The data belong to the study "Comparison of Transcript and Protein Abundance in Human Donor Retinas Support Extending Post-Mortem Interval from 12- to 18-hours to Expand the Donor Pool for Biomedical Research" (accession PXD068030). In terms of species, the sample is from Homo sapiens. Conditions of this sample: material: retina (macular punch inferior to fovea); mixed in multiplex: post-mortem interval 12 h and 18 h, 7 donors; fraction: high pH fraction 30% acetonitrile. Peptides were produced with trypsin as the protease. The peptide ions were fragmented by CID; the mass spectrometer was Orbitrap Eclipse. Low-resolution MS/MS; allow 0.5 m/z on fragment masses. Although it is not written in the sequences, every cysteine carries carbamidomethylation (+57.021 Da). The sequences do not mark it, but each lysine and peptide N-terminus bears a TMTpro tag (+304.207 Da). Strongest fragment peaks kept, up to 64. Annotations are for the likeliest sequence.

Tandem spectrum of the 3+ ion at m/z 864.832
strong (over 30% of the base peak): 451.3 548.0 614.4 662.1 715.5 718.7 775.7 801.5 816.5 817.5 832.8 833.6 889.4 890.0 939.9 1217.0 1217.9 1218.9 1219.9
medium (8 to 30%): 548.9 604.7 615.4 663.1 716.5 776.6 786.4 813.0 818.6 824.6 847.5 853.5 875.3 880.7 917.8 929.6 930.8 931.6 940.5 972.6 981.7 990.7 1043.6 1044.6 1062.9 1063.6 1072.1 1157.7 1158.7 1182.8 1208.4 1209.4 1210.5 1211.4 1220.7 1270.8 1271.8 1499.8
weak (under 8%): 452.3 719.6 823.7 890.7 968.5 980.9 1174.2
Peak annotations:
m/z 451.3: y_1
m/z 452.3: y_1 13C
m/z 548.0: b_4^2
m/z 604.7: b_5^2
m/z 614.4: y_2
m/z 615.4: y_2 13C
m/z 662.1: b_6^2
m/z 715.5: y_3
m/z 716.5: y_3 13C
m/z 718.7: b_7^2
m/z 775.7: b_8^2
m/z 816.5: y_4
m/z 817.5: y_4 13C
m/z 832.8: b_9^2
m/z 889.4: b_10^2
m/z 929.6: y_5
m/z 930.8: b_11-18^2
m/z 939.9: b_11^2
m/z 980.9: b_12-18^2
m/z 1043.6: y_6
m/z 1157.7: y_7
m/z 1158.7: y_7 13C
m/z 1270.8: y_8
Proposed peptide: NKQDLDINNITTYK
Confidence: 0.99
Modified residues: only the fixed ones
Intensity explained: 50%
Backbone bonds with an ion: 10 of 13
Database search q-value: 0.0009
Organism: Homo sapiens
Measured neutral mass: 2591.474 Da